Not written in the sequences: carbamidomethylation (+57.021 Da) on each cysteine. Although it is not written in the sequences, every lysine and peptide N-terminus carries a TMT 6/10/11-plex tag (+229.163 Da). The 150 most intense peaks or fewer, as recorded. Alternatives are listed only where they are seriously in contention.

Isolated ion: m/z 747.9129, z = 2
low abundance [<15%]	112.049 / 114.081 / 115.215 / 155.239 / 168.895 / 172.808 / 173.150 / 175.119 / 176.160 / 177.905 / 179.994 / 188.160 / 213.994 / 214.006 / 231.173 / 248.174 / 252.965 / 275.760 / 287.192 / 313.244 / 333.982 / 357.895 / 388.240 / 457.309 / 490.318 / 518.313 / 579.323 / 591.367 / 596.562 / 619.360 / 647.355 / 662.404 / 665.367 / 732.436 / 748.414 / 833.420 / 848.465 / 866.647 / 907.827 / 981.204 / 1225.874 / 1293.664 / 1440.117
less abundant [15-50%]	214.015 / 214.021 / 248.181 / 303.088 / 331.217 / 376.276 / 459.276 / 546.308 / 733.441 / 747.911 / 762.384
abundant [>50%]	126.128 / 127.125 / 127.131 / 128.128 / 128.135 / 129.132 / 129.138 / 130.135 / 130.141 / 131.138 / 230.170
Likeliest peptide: TGASTN[+0.9840]AATNK
Match confidence: high
Mods: deamidation on N6
Molecular formula: C56[13C]8H109N15[15N]2O23
Error: +1.4 ppm
Matched intensity: 79%
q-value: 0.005
Precursor neutral mass: 1493.811 Da
Interpreted peaks: reporter 126.128 | reporter 127.125 | reporter 127.131 | reporter 128.128 | reporter 128.135 | reporter 129.132 | reporter 129.138 | reporter 130.135 | reporter 130.141 | reporter 131.138 | whole tag 230.170 | whole tag iso1 231.173 | b1 331.217 | y1 376.276 | b2 388.240 | b3 459.276 | y2 490.318 | a4 518.313 | b4 546.308 | y3 591.367 | a5 619.360 | b5 647.355 | y4 662.404 | y5 733.441 | p++ 747.911 | p++ iso1 748.414 | b6 762.384 | b7 833.420 | y6 848.465

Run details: Sample: Plasmodium falciparum. Conditions of this sample: run type: fraction series; material: live cells; treatment: SC83288 dose series and vehicle (DMSO); thermal challenge temperature: 37 °C; TMT channels: 10-point SC83288 concentration range and DMSO; fraction: 8. Digestion protease: trypsin. Tandem mass spectra were obtained on Q Exactive by means of HCD fragmentation.